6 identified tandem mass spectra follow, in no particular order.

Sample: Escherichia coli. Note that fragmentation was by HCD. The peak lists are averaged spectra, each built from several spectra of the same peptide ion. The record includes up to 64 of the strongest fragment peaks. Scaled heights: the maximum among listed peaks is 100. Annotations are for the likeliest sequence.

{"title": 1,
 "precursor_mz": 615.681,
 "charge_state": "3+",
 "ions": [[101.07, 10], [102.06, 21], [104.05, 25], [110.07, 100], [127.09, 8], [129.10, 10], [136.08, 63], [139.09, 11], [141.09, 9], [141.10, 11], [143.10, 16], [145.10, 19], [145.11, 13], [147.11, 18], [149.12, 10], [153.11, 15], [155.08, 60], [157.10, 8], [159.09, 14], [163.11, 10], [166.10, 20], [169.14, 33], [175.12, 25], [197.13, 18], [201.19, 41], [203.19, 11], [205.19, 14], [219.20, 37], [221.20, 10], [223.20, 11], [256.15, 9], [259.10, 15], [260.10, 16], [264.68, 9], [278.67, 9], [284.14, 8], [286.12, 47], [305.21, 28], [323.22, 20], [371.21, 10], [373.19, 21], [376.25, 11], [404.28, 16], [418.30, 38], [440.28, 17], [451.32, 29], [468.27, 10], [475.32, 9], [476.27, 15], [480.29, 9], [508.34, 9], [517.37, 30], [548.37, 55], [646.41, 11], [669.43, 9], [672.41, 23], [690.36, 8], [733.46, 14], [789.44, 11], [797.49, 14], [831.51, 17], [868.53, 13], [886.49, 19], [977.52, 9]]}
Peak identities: b1 = 418.30, b2 = 517.37, tag ion = 305.21, y1 = 175.12, y6 = 672.41, immonium E = 102.06, y8 = 868.53, b3 = 646.41, b6 = 977.52
Best hit: [iTRAQ8plex]-LVEESDPVAELALR - 90%
Mods: an iTRAQ 8-plex tag on the N-terminus; Protein's organism: Escherichia coli

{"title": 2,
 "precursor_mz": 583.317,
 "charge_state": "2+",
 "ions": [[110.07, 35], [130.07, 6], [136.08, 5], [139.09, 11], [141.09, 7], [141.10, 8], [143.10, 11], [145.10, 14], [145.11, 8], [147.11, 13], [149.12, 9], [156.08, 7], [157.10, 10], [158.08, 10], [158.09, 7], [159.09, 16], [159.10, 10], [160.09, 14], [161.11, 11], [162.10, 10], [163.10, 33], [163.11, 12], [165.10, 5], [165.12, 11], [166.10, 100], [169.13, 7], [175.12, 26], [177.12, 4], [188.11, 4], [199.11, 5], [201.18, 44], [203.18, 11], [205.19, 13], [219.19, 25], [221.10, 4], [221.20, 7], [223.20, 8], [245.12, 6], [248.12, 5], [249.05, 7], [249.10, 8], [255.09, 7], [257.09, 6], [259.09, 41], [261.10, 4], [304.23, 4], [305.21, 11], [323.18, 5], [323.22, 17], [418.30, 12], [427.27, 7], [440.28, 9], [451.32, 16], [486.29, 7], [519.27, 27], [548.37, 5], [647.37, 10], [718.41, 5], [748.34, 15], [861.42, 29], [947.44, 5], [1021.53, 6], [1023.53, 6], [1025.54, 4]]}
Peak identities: y4 = 519.27, y1 = 175.12, immonium W = 159.09, y7 = 748.34, b1 = 418.30, tag ion = 305.21, b4 = 647.37, y1-17 = 158.09, y2-17 = 245.12, b5 = 718.41
Best hit: [iTRAQ8plex]-LGGDAWSR - 90%
Mods: an iTRAQ 8-plex tag on the N-terminus; Protein's organism: Escherichia coli

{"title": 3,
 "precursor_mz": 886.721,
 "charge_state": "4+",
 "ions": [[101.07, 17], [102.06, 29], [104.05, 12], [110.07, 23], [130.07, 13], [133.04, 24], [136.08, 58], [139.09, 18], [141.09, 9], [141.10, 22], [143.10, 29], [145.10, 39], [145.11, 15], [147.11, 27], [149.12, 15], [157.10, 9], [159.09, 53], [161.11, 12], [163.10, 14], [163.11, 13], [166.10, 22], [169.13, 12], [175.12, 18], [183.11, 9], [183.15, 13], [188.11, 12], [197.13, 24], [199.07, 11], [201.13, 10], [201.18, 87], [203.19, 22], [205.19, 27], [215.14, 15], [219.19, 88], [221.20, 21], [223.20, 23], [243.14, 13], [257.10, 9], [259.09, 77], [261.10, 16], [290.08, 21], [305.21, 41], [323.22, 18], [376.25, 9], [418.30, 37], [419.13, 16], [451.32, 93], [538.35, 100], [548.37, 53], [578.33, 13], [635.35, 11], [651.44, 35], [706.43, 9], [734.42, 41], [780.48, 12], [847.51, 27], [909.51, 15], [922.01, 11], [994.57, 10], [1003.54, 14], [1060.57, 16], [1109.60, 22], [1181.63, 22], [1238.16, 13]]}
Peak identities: y2 = 538.35, y1 = 451.32, immonium Y = 136.08, immonium W = 159.09, b4 = 734.42, tag ion = 305.21, b1 = 418.30, y3 = 651.44, immonium E = 102.06, b5 = 847.51, immonium C(cam) = 133.04, b14^2+ = 1181.63, b7 = 1109.60, b12^2+ = 1060.57, internal C[Carbamidomethyl]EE = 419.13, y5 = 909.51, b11^2+ = 1003.54, b15^2+ = 1238.16, b2 = 578.33, y4 = 780.48, b10^2+ = 922.01, b3 = 635.35, b6 = 994.57, a4 = 706.43
Best hit: [iTRAQ8plex]-LC[Carbamidomethyl]GVIFDWDK[iTRAQ8plex]YNLELC[Carbamidomethyl]EEISK[iTRAQ8plex] - 99%
Mods: an iTRAQ 8-plex tag on the N-terminus, carbamidomethylation on C2, an iTRAQ 8-plex tag on K10, carbamidomethylation on C16 and an iTRAQ 8-plex tag on K21; Protein's organism: Escherichia coli

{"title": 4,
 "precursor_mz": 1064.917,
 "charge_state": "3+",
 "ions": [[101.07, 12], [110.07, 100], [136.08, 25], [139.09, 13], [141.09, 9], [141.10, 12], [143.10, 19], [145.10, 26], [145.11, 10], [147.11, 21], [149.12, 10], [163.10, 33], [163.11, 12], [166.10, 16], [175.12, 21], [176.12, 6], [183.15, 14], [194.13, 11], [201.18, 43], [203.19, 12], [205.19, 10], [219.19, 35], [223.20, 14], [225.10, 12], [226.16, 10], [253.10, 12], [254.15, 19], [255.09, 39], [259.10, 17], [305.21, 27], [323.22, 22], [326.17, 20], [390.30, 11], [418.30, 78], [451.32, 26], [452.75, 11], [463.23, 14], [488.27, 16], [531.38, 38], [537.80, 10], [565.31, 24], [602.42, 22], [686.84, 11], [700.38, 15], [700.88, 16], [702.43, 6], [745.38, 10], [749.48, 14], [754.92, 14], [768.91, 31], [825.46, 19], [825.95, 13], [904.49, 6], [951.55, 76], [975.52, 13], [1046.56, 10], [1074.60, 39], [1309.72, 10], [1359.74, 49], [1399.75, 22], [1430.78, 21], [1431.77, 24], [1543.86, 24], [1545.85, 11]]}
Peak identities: immonium H = 110.07, b1 = 418.30, y11 = 1359.74, b7 = 1074.60, b11^2+ = 768.91, tag ion = 305.21, immonium Y = 136.08, y4 = 565.31, y12 iso1 = 1431.77, y13 = 1543.86, b10 = 1399.75, y1 = 175.12, y12 = 1430.78, internal PID = 326.17, b12^2+ = 825.46, b10^2+ iso1 = 700.88, b6^2+ = 488.27, b10^2+ = 700.38, internal PIDH = 463.23, b12^2+ iso1 = 825.95, b6 = 975.52, immonium Q = 101.07, b5^2+ = 452.75, a1 = 390.30, b7^2+ = 537.80, b3 = 702.43, b5 = 904.49
Best hit: [iTRAQ8plex]-LFHSDAVPIDHLIAPEQLVIDNIYR - 99%
Mods: an iTRAQ 8-plex tag on the N-terminus; Protein's organism: Escherichia coli

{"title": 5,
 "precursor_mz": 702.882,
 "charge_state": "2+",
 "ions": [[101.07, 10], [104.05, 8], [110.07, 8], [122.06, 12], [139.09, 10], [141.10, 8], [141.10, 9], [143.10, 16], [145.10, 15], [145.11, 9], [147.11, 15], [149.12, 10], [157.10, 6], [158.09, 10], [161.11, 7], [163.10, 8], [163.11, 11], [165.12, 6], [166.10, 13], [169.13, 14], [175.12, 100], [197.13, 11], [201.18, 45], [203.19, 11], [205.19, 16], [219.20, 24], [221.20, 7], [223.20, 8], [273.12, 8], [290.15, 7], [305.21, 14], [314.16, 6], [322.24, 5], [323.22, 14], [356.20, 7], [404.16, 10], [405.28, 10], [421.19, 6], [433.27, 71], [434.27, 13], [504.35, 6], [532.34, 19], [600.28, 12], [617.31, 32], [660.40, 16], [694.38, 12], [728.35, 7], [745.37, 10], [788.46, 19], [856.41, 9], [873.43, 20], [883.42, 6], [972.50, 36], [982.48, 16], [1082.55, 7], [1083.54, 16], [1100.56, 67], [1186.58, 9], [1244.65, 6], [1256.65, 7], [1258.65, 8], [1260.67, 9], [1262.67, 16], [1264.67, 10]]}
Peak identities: y1 = 175.12, b1 = 433.27, y8 = 972.50, y5 = 617.31, y7 = 873.43, b4 = 788.46, b2 = 532.34, b3 = 660.40, tag ion = 305.21, internal PV-28 = 169.13, b1 iso1 = 434.27, y5-17 = 600.28, p-17^2+ = 694.38, internal PV = 197.13, immonium Q = 101.07, y6 = 745.37, y1-17 = 158.09, a1 = 405.28, y3-17 = 404.16, immonium M = 104.05, y2-17 = 273.12, internal VQQ = 356.20, y6-17 = 728.35, y2 = 290.15, a2 = 504.35, y3 = 421.19
Best hit: [iTRAQ8plex]-QVQQPVMDR - 99%
Mods: an iTRAQ 8-plex tag on the N-terminus; Protein's organism: Escherichia coli

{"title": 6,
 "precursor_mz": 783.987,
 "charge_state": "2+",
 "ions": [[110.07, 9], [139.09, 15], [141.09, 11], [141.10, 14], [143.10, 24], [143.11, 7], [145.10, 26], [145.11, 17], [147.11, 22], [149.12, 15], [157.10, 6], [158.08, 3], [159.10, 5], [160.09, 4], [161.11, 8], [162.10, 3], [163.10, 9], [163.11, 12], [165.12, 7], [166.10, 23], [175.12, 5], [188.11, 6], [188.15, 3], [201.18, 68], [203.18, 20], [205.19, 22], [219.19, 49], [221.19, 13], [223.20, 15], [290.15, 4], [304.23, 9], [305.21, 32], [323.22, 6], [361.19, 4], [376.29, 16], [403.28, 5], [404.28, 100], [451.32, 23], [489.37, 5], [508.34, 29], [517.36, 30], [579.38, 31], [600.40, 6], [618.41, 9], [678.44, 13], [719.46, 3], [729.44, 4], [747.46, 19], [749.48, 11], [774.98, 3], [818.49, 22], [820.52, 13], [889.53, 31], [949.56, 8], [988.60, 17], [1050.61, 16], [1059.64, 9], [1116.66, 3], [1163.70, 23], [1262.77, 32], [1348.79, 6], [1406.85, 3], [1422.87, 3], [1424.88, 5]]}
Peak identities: b1 = 404.28, tag ion = 305.21, b6 = 889.53, y3 = 579.38, b2 = 517.36, y2 = 508.34, y9 = 1163.70, y1 = 451.32, b5 = 818.49, b4 = 747.46, b7 = 988.60, y8 = 1050.61, a1 = 376.29, y4 = 678.44, y6 = 820.52, y5 = 749.48, b3 = 618.41, b8 = 1059.64, y7 = 949.56, b3-18 = 600.40, a2 = 489.37, b4-18 = 729.44, p-18^2+ = 774.98, b9 = 1116.66, a4 = 719.46
Best hit: [iTRAQ8plex]-VLTEAAVAGK[iTRAQ8plex] - 99%
Mods: an iTRAQ 8-plex tag on the N-terminus and an iTRAQ 8-plex tag on K10; Protein's organism: Escherichia coli